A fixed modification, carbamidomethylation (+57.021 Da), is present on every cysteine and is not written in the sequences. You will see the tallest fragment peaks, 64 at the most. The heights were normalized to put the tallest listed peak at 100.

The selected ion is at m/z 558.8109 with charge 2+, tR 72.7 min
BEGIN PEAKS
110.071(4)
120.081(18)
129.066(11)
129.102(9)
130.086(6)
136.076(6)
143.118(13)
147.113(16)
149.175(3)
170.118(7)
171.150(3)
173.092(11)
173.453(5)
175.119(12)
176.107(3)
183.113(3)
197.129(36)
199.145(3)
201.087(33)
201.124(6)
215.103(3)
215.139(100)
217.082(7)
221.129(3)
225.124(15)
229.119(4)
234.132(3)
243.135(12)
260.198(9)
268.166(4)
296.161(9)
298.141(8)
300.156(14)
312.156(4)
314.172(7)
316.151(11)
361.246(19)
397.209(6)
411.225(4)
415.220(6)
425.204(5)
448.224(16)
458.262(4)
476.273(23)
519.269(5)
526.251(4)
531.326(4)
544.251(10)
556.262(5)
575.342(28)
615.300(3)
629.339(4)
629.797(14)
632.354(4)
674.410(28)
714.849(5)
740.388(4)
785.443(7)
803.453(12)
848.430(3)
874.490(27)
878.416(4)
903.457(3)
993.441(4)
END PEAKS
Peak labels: 147.113: y1, 260.198: y2, 361.246: y3, 476.273: y4, 575.342: y5, 674.410: y6, 803.453: y7, 874.490: y8, 243.135: b2, 314.172: b3, 129.102: y1-H2O, 130.086: y1-NH3, 458.262: y4-H2O, 785.443: y7-H2O, 225.124: b2-H2O, 296.161: b3-H2O, 425.204: b4-H2O, 215.139: a2, 171.150: VV-CO internal, 173.092: AE-CO internal, 199.145: VV internal, 201.087: AE internal, 201.124: EV-CO internal, 215.103: VD internal, 217.082: DT internal, 229.119: EV internal, 298.141: VDT-H2O internal, 300.156: AEV internal, 316.151: VDT internal, 415.220: VVDT internal
Proposed sequence: EIAEVVDTLK, probability 0.99
Mods: none | Molecular formula: C49H85N11O18 | Precursor error: -0.1 ppm | Explained intensity: 65% | Bond coverage: 8 of 9 | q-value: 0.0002 | Source protein: DegT/DnrJ/EryC1/StrS aminotransferase family protein (HMPREF0397_1958, D5RFH3) | Residues: 23-32 | Species: Fusobacterium nucleatum

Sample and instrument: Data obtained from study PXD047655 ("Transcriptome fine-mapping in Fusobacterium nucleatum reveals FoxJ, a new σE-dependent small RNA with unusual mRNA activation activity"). The sample comes from Fusobacterium nucleatum subsp. nucleatum ATCC 23726. Sample details: strain: ATCC 23726; material: cells; genome: NZ_CP028109.1. Proteins were subjected to digestion with trypsin. The instrument in this experiment was Orbitrap Fusion; ions were fragmented by HCD.